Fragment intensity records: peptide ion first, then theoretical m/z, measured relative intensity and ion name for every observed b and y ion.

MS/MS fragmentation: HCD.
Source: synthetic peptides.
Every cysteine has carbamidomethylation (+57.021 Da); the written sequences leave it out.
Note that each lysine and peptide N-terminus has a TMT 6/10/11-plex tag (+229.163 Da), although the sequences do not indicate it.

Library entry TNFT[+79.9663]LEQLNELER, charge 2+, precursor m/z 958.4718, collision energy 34
175.119 <0.73> [y1+] 304.162 <0.09> [y2+] 331.218 <0.48> [b1+] 417.246 <0.37> [y3+] 445.261 <0.53> [b2+] 546.288 <0.10> [y4+] 592.329 <0.38> [b3+] 660.331 <0.20> [y5+]
773.415 <0.21> [y6+] 901.474 <1.00> [y7+] 1015.470 <0.09> [b6+] 1030.516 <0.37> [y8+] 1143.600 <0.65> [y9+]

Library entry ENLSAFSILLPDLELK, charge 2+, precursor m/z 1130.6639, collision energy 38
359.213 <0.30> [b1+] 376.276 <0.60> [y1+] 473.256 <0.51> [b2+] 489.360 <0.47> [y2+] 586.340 <0.38> [b3+] 618.402 <0.18> [y3+] 673.372 <0.54> [b4+] 731.486 <0.51> [y4+]
744.409 <0.53> [b5+] 846.513 <0.07> [y5+] 891.477 <0.45> [b6+] 943.566 <1.00> [y6+] 978.509 <0.67> [b7+] 1056.650 <0.22> [y7+] 1091.593 <0.38> [b8+] 1169.734 <0.17> [y8+]
1204.677 <0.48> [b9+] 1282.818 <0.05> [y9+] 1317.762 <0.19> [b10+] 1369.850 <0.08> [y10+] 1516.919 <0.05> [y11+] 1529.841 <0.03> [b12+] 1587.956 <0.02> [y12+] 1674.988 <0.03> [y13+]

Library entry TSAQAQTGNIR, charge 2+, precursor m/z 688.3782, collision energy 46
175.119 <1.00> [y1+] 288.203 <0.14> [y2+] 331.218 <0.34> [b1+] 344.690 <0.08> [y6++] 402.246 <0.05> [y3+] 418.250 <0.34> [b2+] 459.267 <0.19> [y4+] 489.287 <0.56> [b3+]
560.315 <0.09> [y5+] 617.346 <0.82> [b4+] 688.374 <0.59> [y6+] 759.411 <0.09> [y7+] 816.441 <0.19> [b6+] 887.469 <0.08> [y8+] 958.506 <0.09> [y9+] 1045.538 <0.12> [y10+]

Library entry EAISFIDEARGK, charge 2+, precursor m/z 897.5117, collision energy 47
359.213 <1.00> [b1+] 376.276 <0.18> [y1+] 430.250 <0.78> [b2+] 433.297 <0.29> [y2+] 543.334 <0.27> [b3+] 589.398 <0.05> [y3+] 630.366 <0.24> [b4+] 660.435 <0.23> [y4+]
777.434 <0.07> [b5+] 789.478 <0.25> [y5+] 890.518 <0.03> [b6+] 904.505 <0.03> [y6+] 1005.545 <0.07> [b7+] 1017.589 <0.02> [y7+] 1164.657 <0.02> [y8+] 1251.689 <0.04> [y9+]
1435.811 <0.03> [y11+]

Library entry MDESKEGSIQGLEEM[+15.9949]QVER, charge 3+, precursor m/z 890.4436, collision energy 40
175.119 <1.00> [y1+] 266.148 <0.03> [y4++] 304.162 <0.15> [y2+] 361.211 <0.28> [b1+] 403.230 <0.13> [y3+] 476.238 <0.88> [b2+] 525.289 <0.16> [b5++] 531.289 <0.22> [y4+]
589.810 <0.29> [b6++] 605.280 <0.36> [b3+] 618.321 <0.25> [b7++] 661.837 <0.78> [b8++] 678.324 <0.03> [y5+] 692.312 <0.17> [b4+] 718.379 <0.33> [b9++] 782.408 <0.54> [b10++]
807.367 <0.01> [y6+] 810.919 <0.73> [b11++] 867.461 <0.30> [b12++] 931.982 <0.35> [b13++] 936.409 <0.02> [y7+] 996.503 <0.22> [b14++] 1106.515 <0.02> [y9+] 1178.613 <0.05> [b6+]
1235.634 <0.04> [b7+] 1322.666 <0.04> [b8+] 1435.750 <0.03> [b9+]

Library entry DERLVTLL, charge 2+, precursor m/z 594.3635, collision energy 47
132.102 <0.16> [y1+] 245.186 <0.20> [y2+] 345.197 <1.00> [b1+] 372.216 <0.24> [b4++] 421.750 <0.20> [b5++] 472.274 <0.16> [b6++] 474.240 <0.53> [b2+] 528.816 <0.06> [b7++]
630.341 <0.10> [b3+] 714.487 <0.14> [y6+] 743.425 <0.06> [b4+] 842.493 <0.04> [b5+] 843.530 <0.61> [y7+] 943.541 <0.02> [b6+]